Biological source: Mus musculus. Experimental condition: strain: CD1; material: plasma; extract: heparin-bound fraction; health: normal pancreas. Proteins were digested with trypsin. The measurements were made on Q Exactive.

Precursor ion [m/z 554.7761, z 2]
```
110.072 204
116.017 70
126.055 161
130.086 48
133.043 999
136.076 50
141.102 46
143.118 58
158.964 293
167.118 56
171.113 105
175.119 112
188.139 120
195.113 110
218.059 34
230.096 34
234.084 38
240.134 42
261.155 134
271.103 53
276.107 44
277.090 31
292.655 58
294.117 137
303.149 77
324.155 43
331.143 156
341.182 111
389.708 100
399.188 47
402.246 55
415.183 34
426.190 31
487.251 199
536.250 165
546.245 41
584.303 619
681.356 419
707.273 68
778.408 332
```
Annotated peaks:
m/z 133.043: C(cam) immonium
m/z 584.303: y5
m/z 681.356: y6
m/z 778.408: y7
m/z 487.251: y4
m/z 331.143: b3
m/z 341.182: y6(2+)
m/z 195.113: int(PP)
m/z 171.113: b2
m/z 389.708: y7(2+)
m/z 303.149: a3
m/z 143.118: a2
m/z 292.655: y5(2+)
m/z 167.118: int(PP-CO)
m/z 130.086: y1-NH3
m/z 218.059: int(GC[Carbamidomethyl])
Hits: {"LGC[Carbamidomethyl]PPPPE[Carbamidomethyl]GK": 0.35, "LGC[Carbamidomethyl]PPPPEGK[Carbamidomethyl]": 0.10, "something else": 0.55}
Localization is not certain.
Neutral mass: 1107.538 Da